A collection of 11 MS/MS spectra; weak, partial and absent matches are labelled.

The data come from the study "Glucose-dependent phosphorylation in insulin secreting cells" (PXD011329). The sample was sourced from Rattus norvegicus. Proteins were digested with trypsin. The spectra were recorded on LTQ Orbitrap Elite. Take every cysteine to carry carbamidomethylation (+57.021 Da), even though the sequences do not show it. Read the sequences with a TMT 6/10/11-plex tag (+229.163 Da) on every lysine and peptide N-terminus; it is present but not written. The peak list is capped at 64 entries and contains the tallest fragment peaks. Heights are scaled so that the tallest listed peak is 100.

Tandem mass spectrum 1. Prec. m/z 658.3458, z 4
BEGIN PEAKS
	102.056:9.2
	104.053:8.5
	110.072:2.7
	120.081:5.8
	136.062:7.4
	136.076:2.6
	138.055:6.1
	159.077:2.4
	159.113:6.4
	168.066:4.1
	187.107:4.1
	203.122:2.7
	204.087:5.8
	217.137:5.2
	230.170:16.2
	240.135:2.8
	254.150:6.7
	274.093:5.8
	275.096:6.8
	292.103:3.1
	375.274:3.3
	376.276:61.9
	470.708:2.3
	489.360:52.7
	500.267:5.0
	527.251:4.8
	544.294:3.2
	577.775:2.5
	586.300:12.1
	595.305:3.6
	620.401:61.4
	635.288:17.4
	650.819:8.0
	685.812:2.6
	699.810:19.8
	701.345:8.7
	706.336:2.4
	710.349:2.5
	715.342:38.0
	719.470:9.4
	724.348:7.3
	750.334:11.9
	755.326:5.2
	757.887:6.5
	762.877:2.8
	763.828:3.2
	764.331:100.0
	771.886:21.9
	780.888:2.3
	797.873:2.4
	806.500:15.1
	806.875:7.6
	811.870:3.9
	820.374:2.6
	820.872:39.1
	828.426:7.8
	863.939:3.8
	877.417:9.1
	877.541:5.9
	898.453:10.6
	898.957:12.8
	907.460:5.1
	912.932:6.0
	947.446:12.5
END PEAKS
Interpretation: S[Phospho]NSGRELTDEEILASVMIK
ID confidence: 70%
Not ruled out: SNS[Phospho]GRELTDEEILASVMIK (30%)
Protein's organism: Rattus norvegicus
Peak assignments under the best match: Imm-E = 102.056, Imm-M = 104.053, internal-AS = 159.077, internal-SV-CO = 159.113, internal-SV = 187.107, whole tag = 230.170, y1 = 376.276, b6++ = 470.708, y2 = 489.360, b3-H3PO4 = 500.267, b7++ = 527.251, b8++ = 577.775, b9-H3PO4++ = 586.300, y3 = 620.401, b9++ = 635.288, b10-H3PO4++ = 650.819, b10++ = 699.810, b11-H3PO4++ = 715.342, y4 = 719.470, b11-H2O++ = 755.326, b11++ = 764.331, b12-H3PO4++ = 771.886, y5 = 806.500, b12-H2O++ = 811.870, b12++ = 820.872, b13-H3PO4++ = 828.426, b14-H3PO4++ = 863.939, b13++ = 877.417, y6 = 877.541, b15-H3PO4++ = 907.460, b14++ = 912.932, b15-H2O++ = 947.446

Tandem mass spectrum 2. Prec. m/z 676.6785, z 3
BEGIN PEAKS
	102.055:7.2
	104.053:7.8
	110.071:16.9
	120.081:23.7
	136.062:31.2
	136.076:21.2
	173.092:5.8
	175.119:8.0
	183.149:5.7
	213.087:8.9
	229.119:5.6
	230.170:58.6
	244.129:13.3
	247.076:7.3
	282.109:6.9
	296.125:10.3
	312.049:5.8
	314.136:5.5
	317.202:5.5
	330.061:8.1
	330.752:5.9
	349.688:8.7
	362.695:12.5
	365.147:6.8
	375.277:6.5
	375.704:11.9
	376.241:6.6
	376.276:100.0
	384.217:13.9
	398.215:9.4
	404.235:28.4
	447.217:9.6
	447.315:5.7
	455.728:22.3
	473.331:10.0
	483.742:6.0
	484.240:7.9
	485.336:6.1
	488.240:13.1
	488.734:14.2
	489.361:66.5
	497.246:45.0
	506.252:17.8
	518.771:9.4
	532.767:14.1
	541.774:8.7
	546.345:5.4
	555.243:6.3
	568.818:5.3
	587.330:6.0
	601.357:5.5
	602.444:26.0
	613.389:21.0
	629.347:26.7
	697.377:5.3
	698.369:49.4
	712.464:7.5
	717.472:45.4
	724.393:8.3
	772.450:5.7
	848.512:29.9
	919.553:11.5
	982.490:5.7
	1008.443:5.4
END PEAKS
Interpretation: SSPQS[Phospho]PDTAMDLLK
ID confidence: 99%
Chemical formula: C78[13C]8H145N18[15N]2O31PS | Monoisotopic mass: 2027.0052 Da | Matched intensity: 50% | Protein's organism: Rattus norvegicus
Peak assignments: Imm-M = 104.053, internal-TA = 173.092, internal-PD = 213.087, internal-DL = 229.119, whole tag = 230.170, internal-MD = 247.076, internal-PDT-H2O = 296.125, internal-PDT = 314.136, b1 = 317.202, a2 = 376.241, y1 = 376.276, b2 = 404.235, y2 = 489.361, y3 = 602.444, b4 = 629.347, b5-H3PO4 = 698.369, y4 = 717.472, y5 = 848.512, y6 = 919.553

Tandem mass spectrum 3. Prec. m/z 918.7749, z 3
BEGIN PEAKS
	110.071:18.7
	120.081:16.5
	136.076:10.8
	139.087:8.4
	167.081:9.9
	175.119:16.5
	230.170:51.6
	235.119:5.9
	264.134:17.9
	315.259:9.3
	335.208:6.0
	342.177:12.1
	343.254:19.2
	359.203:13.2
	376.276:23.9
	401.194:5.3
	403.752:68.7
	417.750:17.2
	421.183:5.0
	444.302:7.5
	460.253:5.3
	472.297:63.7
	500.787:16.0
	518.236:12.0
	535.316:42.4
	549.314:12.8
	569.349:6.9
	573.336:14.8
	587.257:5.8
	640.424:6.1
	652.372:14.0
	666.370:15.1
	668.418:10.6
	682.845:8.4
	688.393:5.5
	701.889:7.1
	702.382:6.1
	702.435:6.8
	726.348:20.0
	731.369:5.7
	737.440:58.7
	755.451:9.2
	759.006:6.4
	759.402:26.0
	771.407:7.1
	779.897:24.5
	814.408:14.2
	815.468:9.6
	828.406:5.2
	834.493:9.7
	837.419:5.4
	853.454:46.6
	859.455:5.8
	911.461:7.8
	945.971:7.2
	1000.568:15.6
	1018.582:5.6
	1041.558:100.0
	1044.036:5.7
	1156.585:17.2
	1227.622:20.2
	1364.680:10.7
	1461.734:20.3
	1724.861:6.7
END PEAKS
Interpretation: LEPVS[Phospho]PPS[Phospho]PPHADPELELTPSR
ID confidence: 99%
Chemical formula: C113[13C]4H187N28[15N]O43P2 | Monoisotopic mass: 2753.2917 Da | Matched intensity: 56% | Protein's organism: Rattus norvegicus
Peak assignments: Imm-H = 110.071, y1 = 175.119, whole tag = 230.170, internal-PH = 235.119, a1 = 315.259, y3-NH3 = 342.177, b1 = 343.254, y3 = 359.203, internal-PHAD = 421.183, a2 = 444.302, y4 = 460.253, b2 = 472.297, internal-PPHAD = 518.236, b3 = 569.349, y5 = 573.336, a4 = 640.424, b4 = 668.418, y12++ = 682.845, y6 = 702.382, y13++ = 731.369, b5-H3PO4 = 737.440, y14++ = 779.897, y15-H3PO4++ = 814.408, y7 = 815.468, b6-H3PO4 = 834.493, y17-H3PO4++ = 911.461, y9 = 1041.558, y10 = 1156.585, y11 = 1227.622, y12 = 1364.680, y13 = 1461.734, y16-H3PO4 = 1724.861

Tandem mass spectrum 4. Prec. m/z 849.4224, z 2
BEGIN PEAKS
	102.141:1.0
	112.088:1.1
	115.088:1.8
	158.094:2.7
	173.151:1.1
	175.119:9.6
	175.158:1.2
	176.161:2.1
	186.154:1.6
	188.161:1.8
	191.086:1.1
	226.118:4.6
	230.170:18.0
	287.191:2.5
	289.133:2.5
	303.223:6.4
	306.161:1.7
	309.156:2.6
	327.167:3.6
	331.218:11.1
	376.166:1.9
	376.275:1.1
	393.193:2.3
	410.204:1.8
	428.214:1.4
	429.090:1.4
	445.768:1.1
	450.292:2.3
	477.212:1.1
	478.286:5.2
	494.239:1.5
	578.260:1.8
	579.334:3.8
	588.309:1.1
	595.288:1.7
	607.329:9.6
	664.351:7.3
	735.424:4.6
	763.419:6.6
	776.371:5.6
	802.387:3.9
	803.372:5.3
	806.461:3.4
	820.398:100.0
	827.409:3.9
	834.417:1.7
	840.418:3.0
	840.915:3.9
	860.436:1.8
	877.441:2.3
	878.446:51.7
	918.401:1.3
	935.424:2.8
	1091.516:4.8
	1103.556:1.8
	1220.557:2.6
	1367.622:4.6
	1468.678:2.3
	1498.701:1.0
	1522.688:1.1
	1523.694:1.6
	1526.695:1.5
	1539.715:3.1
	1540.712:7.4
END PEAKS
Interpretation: TFEGVDPQTTSMR
ID confidence: 99%
Chemical formula: C69[13C]4H117N18[15N]O25S | Monoisotopic mass: 1696.8293 Da | Matched intensity: 84% | Protein's organism: Rattus norvegicus
Peak assignments: Imm-R-NH3 = 112.088, y1-NH3 = 158.094, y1 = 175.119, internal-PQ = 226.118, whole tag = 230.170, y2-NH3 = 289.133, a1 = 303.223, y2 = 306.161, internal-PQT-H2O = 309.156, internal-PQT = 327.167, b1 = 331.218, y3-NH3 = 376.166, y3 = 393.193, internal-PQTT = 428.214, a2 = 450.292, y4-NH3 = 477.212, b2 = 478.286, y4 = 494.239, y5-NH3 = 578.260, a3 = 579.334, y5 = 595.288, b3 = 607.329, b4 = 664.351, a5 = 735.424, b5 = 763.419, y7-H2O = 802.387, y7-NH3 = 803.372, y7 = 820.398, parent-H2O++ = 840.418, parent-NH3++ = 840.915, b6-H2O = 860.436, b6 = 878.446, y8-NH3 = 918.401, y8 = 935.424, y10 = 1091.516, b8 = 1103.556, y11 = 1220.557, y12 = 1367.622

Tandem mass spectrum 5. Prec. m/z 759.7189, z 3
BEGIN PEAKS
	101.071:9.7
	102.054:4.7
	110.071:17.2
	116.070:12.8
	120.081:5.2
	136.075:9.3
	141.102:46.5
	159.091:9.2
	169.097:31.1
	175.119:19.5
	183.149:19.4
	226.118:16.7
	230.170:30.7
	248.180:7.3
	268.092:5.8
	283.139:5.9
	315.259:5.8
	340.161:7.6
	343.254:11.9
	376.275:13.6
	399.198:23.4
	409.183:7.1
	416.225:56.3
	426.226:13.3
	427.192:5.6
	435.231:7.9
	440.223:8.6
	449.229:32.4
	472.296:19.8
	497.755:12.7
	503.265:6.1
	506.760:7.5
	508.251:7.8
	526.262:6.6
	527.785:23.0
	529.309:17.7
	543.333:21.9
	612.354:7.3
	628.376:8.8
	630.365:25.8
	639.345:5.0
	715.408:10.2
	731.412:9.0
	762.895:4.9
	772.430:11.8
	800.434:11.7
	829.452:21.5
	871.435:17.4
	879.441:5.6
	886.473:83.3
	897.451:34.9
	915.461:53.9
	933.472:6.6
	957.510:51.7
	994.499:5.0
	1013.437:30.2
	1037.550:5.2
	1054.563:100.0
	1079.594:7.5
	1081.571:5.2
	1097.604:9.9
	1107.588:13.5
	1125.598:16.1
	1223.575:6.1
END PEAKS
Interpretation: LEASTS[Phospho]DPLPAGGGSVLPGSR
ID confidence: 95%
Chemical formula: C91[13C]4H159N25[15N]O36P | Monoisotopic mass: 2276.1252 Da | Matched intensity: 71%
Peak assignments: Imm-E = 102.054, internal-PA-CO = 141.102, internal-PA = 169.097, y1 = 175.119, internal-PAG = 226.118, whole tag = 230.170, internal-PAGG = 283.139, a1 = 315.259, internal-PAGGG = 340.161, b1 = 343.254, y4-NH3 = 399.198, y4 = 416.225, internal-PAGGGS = 427.192, y10-NH3++ = 435.231, b2 = 472.296, y12++ = 527.785, y5 = 529.309, b3 = 543.333, b4-H2O = 612.354, y6 = 628.376, b4 = 630.365, y7 = 715.408, b5 = 731.412, y8 = 772.430, b6-H3PO4 = 800.434, y9 = 829.452, y10 = 886.473, b7-H3PO4 = 915.461, y11 = 957.510, b7 = 1013.437, y12 = 1054.563, b9-H3PO4 = 1125.598, b9 = 1223.575

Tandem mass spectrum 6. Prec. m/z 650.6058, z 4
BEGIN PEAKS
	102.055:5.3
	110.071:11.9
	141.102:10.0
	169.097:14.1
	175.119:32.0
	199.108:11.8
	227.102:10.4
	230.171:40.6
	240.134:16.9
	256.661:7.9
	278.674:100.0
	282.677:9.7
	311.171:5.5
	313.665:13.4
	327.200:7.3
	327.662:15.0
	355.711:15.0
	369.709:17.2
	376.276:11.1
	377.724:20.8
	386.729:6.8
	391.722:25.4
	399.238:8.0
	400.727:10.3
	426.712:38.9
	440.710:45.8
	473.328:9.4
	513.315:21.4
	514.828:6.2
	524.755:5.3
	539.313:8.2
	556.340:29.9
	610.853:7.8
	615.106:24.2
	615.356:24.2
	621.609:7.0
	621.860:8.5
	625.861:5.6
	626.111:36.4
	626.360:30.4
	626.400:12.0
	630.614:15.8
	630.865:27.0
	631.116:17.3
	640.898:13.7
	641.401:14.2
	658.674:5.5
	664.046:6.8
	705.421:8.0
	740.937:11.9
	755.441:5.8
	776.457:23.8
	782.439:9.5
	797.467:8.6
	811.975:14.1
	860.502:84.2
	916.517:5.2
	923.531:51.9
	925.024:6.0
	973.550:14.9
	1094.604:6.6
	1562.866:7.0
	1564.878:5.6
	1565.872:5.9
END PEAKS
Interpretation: RTS[Phospho]PEPAAAEKPAELPAAVR
ID confidence: 95%
Not ruled out: RT[Phospho]SPEPAAAEKPAELPAAVR (5%)
Chemical formula: C105[13C]8H190N29[15N]2O36P | Monoisotopic mass: 2598.3936 Da | Matched intensity: 70% | Protein's organism: Rattus norvegicus
Peak assignments under the best match: Imm-E = 102.055, internal-PA-CO = 141.102, internal-PA = 169.097, y1 = 175.119, internal-PE-CO = 199.108, internal-PE = 227.102, whole tag = 230.171, internal-PAA = 240.134, b3-H3PO4++ = 278.674, internal-PAAA = 311.171, b4-H3PO4++ = 327.200, b3++ = 327.662, y7-NH3++ = 369.709, b5-H3PO4++ = 391.722, y4-NH3 = 399.238, b5++ = 440.710, y5 = 513.315, b7++ = 524.755, b3-H3PO4 = 556.340, parent-H3PO4++++ = 626.111, parent-H3PO4++++ M+1 = 626.360, y6 = 626.400, y10++ = 640.898, y10++ M+1 = 641.401, b14+++ = 658.674, y11++ = 705.421, y12++ = 740.937, y7 = 755.441, y13++ = 776.457, b5-H3PO4 = 782.439, internal-PAAAEK = 797.467, y14++ = 811.975, y15++ = 860.502, y16-NH3++ = 916.517, y9 = 923.531, y16++ = 925.024, y17++ = 973.550

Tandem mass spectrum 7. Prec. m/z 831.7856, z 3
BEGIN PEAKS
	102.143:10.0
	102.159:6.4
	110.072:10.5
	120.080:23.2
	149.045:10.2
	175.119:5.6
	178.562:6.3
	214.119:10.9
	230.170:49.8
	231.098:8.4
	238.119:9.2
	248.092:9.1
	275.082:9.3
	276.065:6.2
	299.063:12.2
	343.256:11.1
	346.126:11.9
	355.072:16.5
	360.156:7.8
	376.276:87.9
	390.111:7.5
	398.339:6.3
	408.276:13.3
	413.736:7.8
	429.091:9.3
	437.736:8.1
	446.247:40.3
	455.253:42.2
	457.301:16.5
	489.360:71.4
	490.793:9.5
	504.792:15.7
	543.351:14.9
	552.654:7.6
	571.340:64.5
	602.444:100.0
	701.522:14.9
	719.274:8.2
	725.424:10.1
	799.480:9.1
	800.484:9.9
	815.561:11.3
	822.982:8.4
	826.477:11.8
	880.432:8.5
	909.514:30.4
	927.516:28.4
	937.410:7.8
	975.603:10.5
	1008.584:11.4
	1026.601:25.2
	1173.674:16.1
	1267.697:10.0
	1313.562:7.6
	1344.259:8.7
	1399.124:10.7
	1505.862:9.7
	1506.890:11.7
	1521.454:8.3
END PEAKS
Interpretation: LNNPGTTVFTEDCNVLLK
ID confidence: 99%
Chemical formula: C104[13C]8H183N25[15N]2O34S | Monoisotopic mass: 2492.3351 Da | Matched intensity: 65% | Protein's organism: Rattus norvegicus
Peak assignments: Imm-F = 120.080, internal-NV = 214.119, whole tag = 230.170, internal-TE = 231.098, internal-CN = 275.082, internal-DC = 276.065, b1 = 343.256, internal-TED = 346.126, y1 = 376.276, internal-DCN = 390.111, y5++ = 408.276, b2 = 457.301, y2 = 489.360, a3 = 543.351, b3 = 571.340, y3 = 602.444, y4 = 701.522, b5 = 725.424, y5 = 815.561, b6 = 826.477, b7-H2O = 909.514, b7 = 927.516, y6 = 975.603, b8-H2O = 1008.584, b8 = 1026.601, b9 = 1173.674

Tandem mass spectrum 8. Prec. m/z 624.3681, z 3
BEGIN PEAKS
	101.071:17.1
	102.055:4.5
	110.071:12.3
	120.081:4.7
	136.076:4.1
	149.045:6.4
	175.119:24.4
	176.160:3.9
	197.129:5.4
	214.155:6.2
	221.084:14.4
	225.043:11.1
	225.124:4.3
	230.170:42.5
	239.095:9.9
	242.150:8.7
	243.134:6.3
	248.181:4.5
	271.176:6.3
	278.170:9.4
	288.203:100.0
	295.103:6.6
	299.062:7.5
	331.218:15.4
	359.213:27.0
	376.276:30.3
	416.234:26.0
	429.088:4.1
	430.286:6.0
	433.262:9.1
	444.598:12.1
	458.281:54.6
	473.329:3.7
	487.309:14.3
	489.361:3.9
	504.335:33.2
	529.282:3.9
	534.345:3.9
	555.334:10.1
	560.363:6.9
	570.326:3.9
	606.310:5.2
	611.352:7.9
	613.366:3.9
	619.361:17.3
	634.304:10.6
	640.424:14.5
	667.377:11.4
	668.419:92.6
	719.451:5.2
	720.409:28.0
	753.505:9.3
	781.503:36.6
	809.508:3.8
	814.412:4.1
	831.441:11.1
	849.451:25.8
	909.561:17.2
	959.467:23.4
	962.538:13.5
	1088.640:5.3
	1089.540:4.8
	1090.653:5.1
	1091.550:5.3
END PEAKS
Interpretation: EVPLIQIETDQK
ID confidence: 99%
Chemical formula: C78[13C]8H145N17[15N]2O26 | Monoisotopic mass: 1870.0817 Da | Matched intensity: 58% | Protein's organism: Rattus norvegicus
Peak assignments: Imm-Q = 101.071, Imm-E = 102.055, internal-VP = 197.129, internal-IQ-CO = 214.155, internal-IE-H2O = 225.124, whole tag = 230.170, internal-IQ = 242.150, internal-IE = 243.134, a1 = 331.218, b1 = 359.213, y1 = 376.276, a2 = 430.286, b2 = 458.281, y2-NH3 = 487.309, y2 = 504.335, b3 = 555.334, y3 = 619.361, a4 = 640.424, b4 = 668.419, y4 = 720.409, a5 = 753.505, b5 = 781.503, y5-H2O = 831.441, y5 = 849.451, b6 = 909.561, y6 = 962.538

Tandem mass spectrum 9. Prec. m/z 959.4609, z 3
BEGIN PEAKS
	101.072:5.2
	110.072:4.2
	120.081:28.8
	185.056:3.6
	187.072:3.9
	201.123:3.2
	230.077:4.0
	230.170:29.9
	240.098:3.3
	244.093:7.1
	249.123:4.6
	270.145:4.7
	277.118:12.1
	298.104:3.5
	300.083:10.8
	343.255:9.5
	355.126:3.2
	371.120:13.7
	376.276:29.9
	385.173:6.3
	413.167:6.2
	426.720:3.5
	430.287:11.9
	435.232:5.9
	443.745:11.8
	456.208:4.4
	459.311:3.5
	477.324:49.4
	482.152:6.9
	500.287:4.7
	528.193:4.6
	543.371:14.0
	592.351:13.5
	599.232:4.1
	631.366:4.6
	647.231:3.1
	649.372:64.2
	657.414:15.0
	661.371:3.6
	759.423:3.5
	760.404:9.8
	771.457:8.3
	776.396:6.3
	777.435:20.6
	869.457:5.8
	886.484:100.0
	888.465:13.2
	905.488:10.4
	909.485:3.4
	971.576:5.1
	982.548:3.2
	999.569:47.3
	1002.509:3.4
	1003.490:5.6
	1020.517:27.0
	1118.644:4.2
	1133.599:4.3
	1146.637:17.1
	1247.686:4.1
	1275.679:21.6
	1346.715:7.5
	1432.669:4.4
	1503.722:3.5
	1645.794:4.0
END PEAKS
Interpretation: LSLNNDIFEADS[Phospho]DIDQQGDTK
ID confidence: 99%
Chemical formula: C113[13C]8H193N28[15N]2O48P | Monoisotopic mass: 2875.3530 Da | Matched intensity: 84% | Protein's organism: Rattus norvegicus
Peak assignments: Imm-Q = 101.072, Imm-F = 120.081, internal-AD = 187.072, internal-SL = 201.123, internal-ND = 230.077, whole tag = 230.170, internal-DQ = 244.093, internal-FE-CO = 249.123, internal-FE = 277.118, b1 = 343.255, y1 = 376.276, b2 = 430.287, y2-H2O = 459.311, y2 = 477.324, b3 = 543.371, y3 = 592.351, y4-H2O = 631.366, y4 = 649.372, b4 = 657.414, y5-H2O = 759.423, y5-NH3 = 760.404, b5 = 771.457, y5 = 777.435, b6-NH3 = 869.457, b6 = 886.484, y6-NH3 = 888.465, y6 = 905.488, a7 = 971.576, b7-NH3 = 982.548, b7 = 999.569, y7-H2O = 1002.509, y7-NH3 = 1003.490, y7 = 1020.517, a8 = 1118.644, y8 = 1133.599, b8 = 1146.637, a9 = 1247.686, b9 = 1275.679, b10 = 1346.715, y11-H3PO4 = 1432.669, y12-H3PO4 = 1503.722, b13-H3PO4 = 1645.794

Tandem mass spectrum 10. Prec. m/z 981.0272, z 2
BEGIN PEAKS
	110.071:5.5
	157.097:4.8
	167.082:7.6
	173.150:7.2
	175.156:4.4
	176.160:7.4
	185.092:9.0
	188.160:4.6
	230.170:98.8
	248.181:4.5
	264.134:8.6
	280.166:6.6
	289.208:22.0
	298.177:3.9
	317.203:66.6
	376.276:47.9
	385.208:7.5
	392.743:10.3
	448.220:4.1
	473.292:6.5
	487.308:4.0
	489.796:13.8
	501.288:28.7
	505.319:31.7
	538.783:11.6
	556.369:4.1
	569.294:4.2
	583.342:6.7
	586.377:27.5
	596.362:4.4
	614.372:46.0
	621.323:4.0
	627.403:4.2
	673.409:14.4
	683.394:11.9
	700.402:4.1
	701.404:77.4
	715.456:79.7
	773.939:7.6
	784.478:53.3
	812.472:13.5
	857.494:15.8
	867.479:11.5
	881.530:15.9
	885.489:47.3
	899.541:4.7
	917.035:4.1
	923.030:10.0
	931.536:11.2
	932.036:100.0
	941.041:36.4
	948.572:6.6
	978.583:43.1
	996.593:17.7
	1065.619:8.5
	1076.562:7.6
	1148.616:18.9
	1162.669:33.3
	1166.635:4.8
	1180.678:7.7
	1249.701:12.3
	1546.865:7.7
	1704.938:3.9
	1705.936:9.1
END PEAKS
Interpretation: SPSLSPSPPS[Phospho]PIEK
ID confidence: 99%
Chemical formula: C79[13C]8H144N17[15N]2O29P | Monoisotopic mass: 1960.0324 Da | Matched intensity: 83% | Protein's organism: Rattus norvegicus
Peak assignments: internal-PS-CO = 157.097, internal-PS-H2O = 167.082, internal-PS = 185.092, whole tag = 230.170, internal-PSL-H2O = 280.166, a1 = 289.208, internal-PSL = 298.177, b1 = 317.203, y1 = 376.276, internal-PSLS = 385.208, a3 = 473.292, y2-H2O = 487.308, y7-H3PO4++ = 489.796, b3 = 501.288, y2 = 505.319, y7++ = 538.783, internal-PSLSPS = 569.294, a4 = 586.377, b4-H2O = 596.362, b4 = 614.372, a5 = 673.409, b5-H2O = 683.394, b5 = 701.404, y4 = 715.456, y13-H3PO4++ = 773.939, y5-H3PO4 = 784.478, a7 = 857.494, b7-H2O = 867.479, y6-H3PO4 = 881.530, b7 = 885.489, parent-H3PO4++ = 932.036, y7-H3PO4 = 978.583, y8-H3PO4 = 1065.619, y7 = 1076.562, b10-H3PO4 = 1148.616, y9-H3PO4 = 1162.669, y10-H3PO4 = 1249.701, y13-H3PO4 = 1546.865

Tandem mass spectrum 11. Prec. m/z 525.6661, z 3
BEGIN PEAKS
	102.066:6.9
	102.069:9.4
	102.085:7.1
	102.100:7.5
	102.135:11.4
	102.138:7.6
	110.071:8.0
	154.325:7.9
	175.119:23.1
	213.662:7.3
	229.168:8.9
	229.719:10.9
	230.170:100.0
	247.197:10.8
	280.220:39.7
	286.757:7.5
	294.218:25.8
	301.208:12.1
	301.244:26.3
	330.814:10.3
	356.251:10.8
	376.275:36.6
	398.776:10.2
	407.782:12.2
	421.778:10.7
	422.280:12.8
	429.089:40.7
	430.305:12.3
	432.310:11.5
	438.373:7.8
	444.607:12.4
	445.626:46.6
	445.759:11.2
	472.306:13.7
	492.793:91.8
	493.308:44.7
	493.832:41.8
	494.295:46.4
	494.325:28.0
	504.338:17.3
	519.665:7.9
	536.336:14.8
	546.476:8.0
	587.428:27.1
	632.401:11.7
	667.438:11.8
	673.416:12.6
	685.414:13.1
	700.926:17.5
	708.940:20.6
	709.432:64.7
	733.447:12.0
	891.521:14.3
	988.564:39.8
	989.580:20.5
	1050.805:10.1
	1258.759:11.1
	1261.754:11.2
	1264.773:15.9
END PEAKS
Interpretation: KPSATQQK
ID confidence: 99%
Chemical formula: C61[13C]12H126N15[15N]3O19 | Monoisotopic mass: 1573.9760 Da | Matched intensity: 27% | Protein's organism: Rattus norvegicus
Peak assignments: whole tag = 230.170, b1++ = 294.218, y1 = 376.275, b4++ = 421.778, b5++ = 472.306, y2 = 504.338, parent-H2O+++ = 519.665, b6++ = 536.336, b1 = 587.428, y3 = 632.401, y4 = 733.447, y6 = 891.521, y7 = 988.564